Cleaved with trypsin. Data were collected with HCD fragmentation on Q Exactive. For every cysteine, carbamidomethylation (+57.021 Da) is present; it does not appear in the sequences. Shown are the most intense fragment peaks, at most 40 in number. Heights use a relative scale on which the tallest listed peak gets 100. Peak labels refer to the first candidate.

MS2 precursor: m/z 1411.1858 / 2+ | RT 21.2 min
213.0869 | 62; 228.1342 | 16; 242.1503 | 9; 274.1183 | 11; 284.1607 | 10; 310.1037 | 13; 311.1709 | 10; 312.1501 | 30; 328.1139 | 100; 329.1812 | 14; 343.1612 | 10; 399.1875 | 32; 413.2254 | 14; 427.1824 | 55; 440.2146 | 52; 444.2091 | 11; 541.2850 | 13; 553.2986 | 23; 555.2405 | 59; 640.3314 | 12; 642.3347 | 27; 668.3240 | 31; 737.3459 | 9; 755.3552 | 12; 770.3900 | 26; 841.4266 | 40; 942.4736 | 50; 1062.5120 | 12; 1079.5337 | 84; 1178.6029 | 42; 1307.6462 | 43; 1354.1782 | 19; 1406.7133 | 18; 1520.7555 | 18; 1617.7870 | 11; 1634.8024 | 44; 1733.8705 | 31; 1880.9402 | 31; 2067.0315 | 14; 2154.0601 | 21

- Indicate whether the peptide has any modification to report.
  Nope.

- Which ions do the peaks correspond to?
  y3 at 413.2254, y4 at 541.2850, y5 at 642.3347, y6 at 770.3900, y7 at 841.4266, y8 at 942.4736, y9 at 1079.5337, y10 at 1178.6029, y11 at 1307.6462, y12 at 1406.7133, y13 at 1520.7555, y14 at 1634.8024, y15 at 1733.8705, y16 at 1880.9402, y17 at 2067.0315, y18 at 2154.0601, b2 at 213.0869, b3 at 328.1139, b4 at 427.1824, b5 at 555.2405, b6 at 668.3240, b7 at 755.3552, y9-17 at 1062.5120, b3-18 at 310.1037, b7-18 at 737.3459, a4 at 399.1875, a6 at 640.3314, VQ internal at 228.1342, QI internal at 242.1503, SW internal at 274.1183, QIS-18 internal at 311.1709, QIS internal at 329.1812, DVQ internal at 343.1612, PDVQ internal at 440.2146, PDVQI internal at 553.2986

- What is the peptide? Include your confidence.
  - DPDVQISWFVNNVEVHTAQTQTHR (almost certain, 99%)

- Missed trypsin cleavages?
  No site was missed.

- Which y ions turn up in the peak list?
  y3, y4, y5, y6, y7, y8, y9, y10, y11, y12, y13, y14, y15, y16, y17 and y18.